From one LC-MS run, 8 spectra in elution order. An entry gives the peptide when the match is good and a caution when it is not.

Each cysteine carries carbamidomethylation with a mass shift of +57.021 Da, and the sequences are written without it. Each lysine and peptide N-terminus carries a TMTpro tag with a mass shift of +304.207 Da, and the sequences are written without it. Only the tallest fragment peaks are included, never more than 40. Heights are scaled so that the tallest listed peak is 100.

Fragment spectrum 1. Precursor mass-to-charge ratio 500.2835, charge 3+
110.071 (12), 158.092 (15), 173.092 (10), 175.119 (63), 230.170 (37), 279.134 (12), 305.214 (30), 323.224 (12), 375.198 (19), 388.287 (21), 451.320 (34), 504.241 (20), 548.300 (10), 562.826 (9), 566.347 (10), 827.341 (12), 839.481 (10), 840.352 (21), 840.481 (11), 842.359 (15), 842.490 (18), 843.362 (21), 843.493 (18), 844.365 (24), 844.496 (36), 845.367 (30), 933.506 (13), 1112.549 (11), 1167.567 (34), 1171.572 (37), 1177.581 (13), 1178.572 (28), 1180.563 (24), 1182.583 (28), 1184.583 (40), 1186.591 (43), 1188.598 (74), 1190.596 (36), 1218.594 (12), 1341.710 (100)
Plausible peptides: {"EKEEAER": "65%", "EEKEEAR": "25%"}
More than one sequence is compatible with the scan.
Matched peaks (first sequence): 158.092 y1-NH3; 175.119 y1; 305.214 intact tag; 375.198 y3; 504.241 y4; 562.826 b4++

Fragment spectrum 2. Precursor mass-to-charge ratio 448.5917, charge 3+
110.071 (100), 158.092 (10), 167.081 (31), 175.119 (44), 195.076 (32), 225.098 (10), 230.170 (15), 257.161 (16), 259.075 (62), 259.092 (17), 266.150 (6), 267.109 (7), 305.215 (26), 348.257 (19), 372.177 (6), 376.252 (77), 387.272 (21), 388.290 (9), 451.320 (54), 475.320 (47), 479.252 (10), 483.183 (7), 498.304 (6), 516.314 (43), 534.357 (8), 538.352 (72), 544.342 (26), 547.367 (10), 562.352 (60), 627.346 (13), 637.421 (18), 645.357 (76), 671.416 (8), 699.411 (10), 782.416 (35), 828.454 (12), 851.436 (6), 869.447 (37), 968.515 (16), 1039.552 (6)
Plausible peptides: {"AVSHEEIVR": "99%"}
From protein: ATP-dependent translocase ABCB1 (Abcb1b, P06795)
Matched peaks: 110.071 imm(H); 158.092 y1-NH3; 175.119 y1; 225.098 internal-SH; 257.161 y2-NH3; 259.092 internal-EE; 267.109 internal-HE; 305.215 intact tag; 348.257 a1; 372.177 internal-EEI; 376.252 b1; 387.272 y3; 475.320 b2; 479.252 b6++; 483.183 internal-SHEE; 498.304 y4-H2O; 516.314 y4; 534.357 a3; 544.342 b3-H2O; 562.352 b3; 627.346 y5-H2O; 645.357 y5; 671.416 a4; 699.411 b4; 782.416 y6; 828.454 b5; 851.436 y7-H2O; 869.447 y7; 968.515 y8

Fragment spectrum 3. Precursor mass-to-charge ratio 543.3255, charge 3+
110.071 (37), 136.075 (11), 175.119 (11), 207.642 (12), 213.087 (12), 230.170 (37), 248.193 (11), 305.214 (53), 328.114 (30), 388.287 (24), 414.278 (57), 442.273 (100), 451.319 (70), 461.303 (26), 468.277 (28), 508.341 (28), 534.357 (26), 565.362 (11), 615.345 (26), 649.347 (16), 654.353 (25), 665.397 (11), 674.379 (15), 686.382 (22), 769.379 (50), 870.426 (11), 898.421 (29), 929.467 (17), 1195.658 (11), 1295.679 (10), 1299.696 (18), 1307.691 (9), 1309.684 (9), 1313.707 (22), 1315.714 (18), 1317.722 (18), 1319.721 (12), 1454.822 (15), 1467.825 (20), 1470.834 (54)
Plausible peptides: {"RETISTANK": "90%"}
From protein: Kinetochore protein Spc25 (Spc25, Q3UA16)
Matched peaks: 305.214 intact tag; 451.319 y1; 565.362 y2; 674.379 b3-NH3

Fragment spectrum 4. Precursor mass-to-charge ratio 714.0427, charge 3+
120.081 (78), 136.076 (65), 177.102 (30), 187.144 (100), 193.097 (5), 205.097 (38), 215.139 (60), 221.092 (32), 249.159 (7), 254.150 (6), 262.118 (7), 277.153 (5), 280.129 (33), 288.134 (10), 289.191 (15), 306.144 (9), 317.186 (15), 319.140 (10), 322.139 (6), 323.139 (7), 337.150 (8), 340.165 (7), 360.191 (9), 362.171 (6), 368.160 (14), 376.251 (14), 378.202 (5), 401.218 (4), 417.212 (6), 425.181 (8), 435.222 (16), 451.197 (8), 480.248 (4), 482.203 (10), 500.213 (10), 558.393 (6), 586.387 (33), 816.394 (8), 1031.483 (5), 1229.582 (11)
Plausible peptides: {"APLPPMPTSQGAAQGQER": "90%"}
From protein: Cordon-bleu protein-like 1 (Cobll1, Q3UMF0)
Matched peaks: 376.251 b1; 558.393 a3; 586.387 b3; 816.394 y8; 1031.483 y10; 1229.582 y12

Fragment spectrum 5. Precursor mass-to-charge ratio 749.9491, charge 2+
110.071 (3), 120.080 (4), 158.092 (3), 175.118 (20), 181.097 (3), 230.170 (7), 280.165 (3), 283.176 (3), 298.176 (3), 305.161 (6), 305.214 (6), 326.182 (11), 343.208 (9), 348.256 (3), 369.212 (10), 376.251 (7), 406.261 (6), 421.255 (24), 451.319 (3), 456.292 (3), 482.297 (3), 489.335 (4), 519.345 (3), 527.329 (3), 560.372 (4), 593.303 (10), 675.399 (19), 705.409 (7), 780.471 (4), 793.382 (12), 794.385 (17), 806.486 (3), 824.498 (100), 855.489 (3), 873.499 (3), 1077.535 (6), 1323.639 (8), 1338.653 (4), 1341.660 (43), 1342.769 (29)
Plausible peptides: {"ALADPTVALPAR": "99%"}
From protein: Equilibrative nucleoside transporter 1 (Slc29a1, Q9JIM1)
Matched peaks: 158.092 y1-NH3; 175.118 y1; 280.165 internal-PTV-H2O; 298.176 internal-PTV; 305.214 intact tag; 326.182 y3-NH3; 343.208 y3; 348.256 a1; 369.212 internal-PTVA; 376.251 b1; 456.292 y4; 482.297 internal-PTVAL; 489.335 b2; 527.329 y5; 560.372 b3; 675.399 b4; 806.486 y8-H2O; 824.498 y8; 855.489 b6-H2O; 873.499 b6
Likely also present: TLADAEGDVFR (2+, m/z 749.40): 421.255 y3; 519.345 b2; 593.303 y5; 705.409 b4; 793.382 y7; 1077.535 b8

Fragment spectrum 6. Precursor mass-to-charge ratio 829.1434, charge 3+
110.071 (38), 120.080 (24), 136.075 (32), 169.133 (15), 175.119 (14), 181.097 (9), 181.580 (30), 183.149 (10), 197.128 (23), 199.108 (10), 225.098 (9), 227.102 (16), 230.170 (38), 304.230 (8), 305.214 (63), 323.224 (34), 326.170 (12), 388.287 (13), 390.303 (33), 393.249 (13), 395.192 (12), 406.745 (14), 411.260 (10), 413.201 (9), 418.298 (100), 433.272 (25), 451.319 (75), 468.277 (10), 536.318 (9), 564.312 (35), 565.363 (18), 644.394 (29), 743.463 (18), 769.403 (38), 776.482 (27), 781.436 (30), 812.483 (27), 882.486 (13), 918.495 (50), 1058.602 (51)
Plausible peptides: {"LPEVSVEPVLTVHSENK": "99%"}
From protein: Pinin (Pnn, O35691)
Matched peaks: 110.071 imm(H); 169.133 internal-PV-CO; 197.128 internal-PV; 199.108 internal-PE-CO; 225.098 internal-HS; 227.102 internal-PE; 305.214 intact tag; 326.170 internal-PEV; 390.303 a1; 411.260 internal-PVLT; 413.201 internal-PEVS; 418.298 b1; 451.319 y1; 565.363 y2; 644.394 b3; 743.463 b4; 781.436 y4; 812.483 b5-H2O; 918.495 y5; 1058.602 b7

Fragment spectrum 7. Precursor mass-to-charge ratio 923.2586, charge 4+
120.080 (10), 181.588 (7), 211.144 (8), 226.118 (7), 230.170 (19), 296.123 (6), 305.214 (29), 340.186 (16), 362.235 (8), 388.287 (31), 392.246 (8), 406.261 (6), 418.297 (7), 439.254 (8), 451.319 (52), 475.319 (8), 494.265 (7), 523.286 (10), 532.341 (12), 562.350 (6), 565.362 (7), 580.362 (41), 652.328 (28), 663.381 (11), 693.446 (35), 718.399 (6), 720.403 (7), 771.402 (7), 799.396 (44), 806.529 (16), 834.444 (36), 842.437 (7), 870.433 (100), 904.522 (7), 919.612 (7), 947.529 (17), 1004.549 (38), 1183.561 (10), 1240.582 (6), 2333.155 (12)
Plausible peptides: {"SMEFAPSEGAGTQDSTKPLEVLLLEK": "99%"}
From protein: Homeobox protein cut-like 1 (Cux1, P53564)
Matched peaks: 120.080 imm(F); 211.144 internal-PL; 305.214 intact tag; 340.186 internal-PLE; 392.246 b1; 439.254 internal-PLEV; 451.319 y1; 523.286 b2; 562.350 y2-H2O; 565.362 y7-H2O++; 580.362 y2; 652.328 b3; 693.446 y3; 771.402 a4; 799.396 b4; 806.529 y4; 842.437 a5; 870.433 b5; 919.612 y5; 1183.561 b8; 1240.582 b9; 2333.155 b17

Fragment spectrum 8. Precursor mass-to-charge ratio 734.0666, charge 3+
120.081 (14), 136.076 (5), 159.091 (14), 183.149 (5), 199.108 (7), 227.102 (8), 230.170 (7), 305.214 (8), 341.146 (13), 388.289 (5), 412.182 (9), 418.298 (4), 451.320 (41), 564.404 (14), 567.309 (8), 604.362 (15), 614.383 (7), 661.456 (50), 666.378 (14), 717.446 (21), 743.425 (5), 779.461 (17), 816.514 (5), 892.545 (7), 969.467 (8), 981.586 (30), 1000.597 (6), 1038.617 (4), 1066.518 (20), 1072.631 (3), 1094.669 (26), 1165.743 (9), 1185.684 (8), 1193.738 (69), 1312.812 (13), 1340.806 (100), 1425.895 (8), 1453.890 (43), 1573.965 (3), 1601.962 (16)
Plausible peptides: {"FDVILLEPPLEEYYR": "90%"}
From protein: N(6)-adenosine-methyltransferase non-catalytic subunit METTL14 (Mettl14, Q3UIK4)
Matched peaks: 120.081 imm(F); 136.076 imm(Y); 305.214 intact tag; 567.309 b2; 666.378 b3; 779.461 b4; 892.545 b5; 969.467 y7; 1066.518 y8
Likely also present: KEDLVFIFWAPENAPLK (4+, m/z 733.18): 451.320 y1; 564.404 y2; 661.456 y3; 981.586 b3; 1072.631 y7; 1094.669 b4; 1193.738 b5; 1340.806 b6; 1453.890 b7

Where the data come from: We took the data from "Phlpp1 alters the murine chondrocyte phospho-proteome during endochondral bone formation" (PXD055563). The sample was obtained from Mus musculus. The protein sample was treated with trypsin for digestion. Instrument used: Orbitrap Fusion Lumos.